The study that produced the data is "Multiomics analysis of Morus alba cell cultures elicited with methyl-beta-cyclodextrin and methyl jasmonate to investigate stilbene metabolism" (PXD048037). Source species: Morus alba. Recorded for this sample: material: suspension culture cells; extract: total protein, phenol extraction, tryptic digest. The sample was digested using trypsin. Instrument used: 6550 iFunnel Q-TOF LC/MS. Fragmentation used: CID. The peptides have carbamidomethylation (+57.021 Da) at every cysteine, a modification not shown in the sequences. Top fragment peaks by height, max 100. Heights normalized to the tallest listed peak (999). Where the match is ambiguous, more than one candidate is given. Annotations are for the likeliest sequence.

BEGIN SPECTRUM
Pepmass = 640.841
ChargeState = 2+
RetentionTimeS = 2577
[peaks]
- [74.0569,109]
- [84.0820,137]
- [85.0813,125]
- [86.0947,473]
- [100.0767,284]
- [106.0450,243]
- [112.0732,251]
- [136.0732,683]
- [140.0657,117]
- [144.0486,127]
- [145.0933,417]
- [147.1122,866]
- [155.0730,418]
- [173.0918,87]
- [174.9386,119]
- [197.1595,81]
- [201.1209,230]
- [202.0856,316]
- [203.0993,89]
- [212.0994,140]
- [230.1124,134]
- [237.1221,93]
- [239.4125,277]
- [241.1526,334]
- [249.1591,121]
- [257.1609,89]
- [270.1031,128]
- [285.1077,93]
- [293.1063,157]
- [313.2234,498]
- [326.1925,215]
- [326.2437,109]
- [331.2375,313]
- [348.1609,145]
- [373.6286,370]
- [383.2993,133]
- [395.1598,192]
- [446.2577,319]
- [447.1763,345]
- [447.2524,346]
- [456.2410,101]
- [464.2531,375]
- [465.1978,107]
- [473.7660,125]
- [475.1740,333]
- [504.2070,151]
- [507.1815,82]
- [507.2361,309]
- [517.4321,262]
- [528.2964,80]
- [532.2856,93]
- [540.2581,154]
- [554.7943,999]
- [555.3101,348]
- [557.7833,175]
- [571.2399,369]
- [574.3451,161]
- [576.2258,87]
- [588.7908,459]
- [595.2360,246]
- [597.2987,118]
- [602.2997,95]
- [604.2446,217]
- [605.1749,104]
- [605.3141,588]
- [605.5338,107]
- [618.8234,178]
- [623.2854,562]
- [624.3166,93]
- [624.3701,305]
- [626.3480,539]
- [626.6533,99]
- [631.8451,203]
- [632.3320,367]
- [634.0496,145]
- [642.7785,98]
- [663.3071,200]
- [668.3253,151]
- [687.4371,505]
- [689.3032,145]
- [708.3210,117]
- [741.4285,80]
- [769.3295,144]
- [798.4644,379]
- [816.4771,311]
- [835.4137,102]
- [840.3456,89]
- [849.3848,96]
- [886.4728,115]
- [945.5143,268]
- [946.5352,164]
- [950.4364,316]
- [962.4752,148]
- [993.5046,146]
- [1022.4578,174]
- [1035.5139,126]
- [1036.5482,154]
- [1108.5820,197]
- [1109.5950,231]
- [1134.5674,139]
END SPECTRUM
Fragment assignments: y1 (147.11) | y3 (331.24) | y4 (446.26) | y5 (574.35) | y6 (687.44) | y7 (816.48) | y8 (945.51) | y9 (1108.58) | y9++ (554.79) | y10++ (605.31) | b2 (173.09) | b4 (465.20) | b7 (835.41) | b8 (950.44) | b10 (1134.57) | y3-H2O (313.22) | y7-H2O (798.46) | y8-H2O++ (464.25) | b4-H2O (447.18) | b5-H2O (576.23) | b6-H2O (689.30) | a2 (145.09) | precursor-H2O++ (631.85) | precursor-NH3++ (632.33) | imm(L/I) (86.09) | imm(Y) (136.07) | y9 isotope (1109.60)
Best candidate: ATYEEIKDAIK [0.99]
Mods: none; Observed mass: 1279.667 Da